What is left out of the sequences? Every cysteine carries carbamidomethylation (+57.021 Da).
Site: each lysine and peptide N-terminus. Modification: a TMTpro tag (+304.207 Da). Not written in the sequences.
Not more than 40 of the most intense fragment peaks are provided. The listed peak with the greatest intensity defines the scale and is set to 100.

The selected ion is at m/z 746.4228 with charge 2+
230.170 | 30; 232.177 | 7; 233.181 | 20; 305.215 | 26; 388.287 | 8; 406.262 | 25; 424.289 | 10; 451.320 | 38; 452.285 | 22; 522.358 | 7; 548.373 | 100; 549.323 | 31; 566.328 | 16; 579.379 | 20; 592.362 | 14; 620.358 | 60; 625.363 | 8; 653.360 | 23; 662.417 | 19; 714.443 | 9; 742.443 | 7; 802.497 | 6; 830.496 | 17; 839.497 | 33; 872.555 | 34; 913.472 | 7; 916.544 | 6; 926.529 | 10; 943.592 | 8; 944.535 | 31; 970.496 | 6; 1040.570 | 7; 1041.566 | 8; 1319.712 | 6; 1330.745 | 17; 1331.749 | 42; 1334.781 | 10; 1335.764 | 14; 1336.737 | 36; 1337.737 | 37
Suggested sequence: FNSPYGAK
Posterior probability: 0.90
Other candidates: -
Modifications: only the fixed ones
Explained intensity: 30%
Bonds covered: 7 of 7
Protein match: Omega-amidase NIT2 (NIT2, Q9NQR4)
Protein positions: 45-52
Measured neutral mass: 1490.831 Da
Peptide ends: one end was not made by the enzyme
Fragment matches:
y1	451.320
y5	839.497
intact tag	305.215
b3	653.360
b1	452.285
y3	579.379
b2	566.328
y6	926.529
a1	424.289
a3	625.363
y7 13C	1041.566
y7	1040.570
y2	522.358
b5	913.472
y4	742.443
b6	970.496

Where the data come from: Organism of origin: Homo sapiens. Conditions of this sample: material: cells; health: childhood B cell precursor acute lymphoblastic leukemia; extract: soluble protein after heat treatment; fraction: 56. The peptides come from proteins digested with trypsin. Fragmentation: HCD; instrument: Q Exactive HF.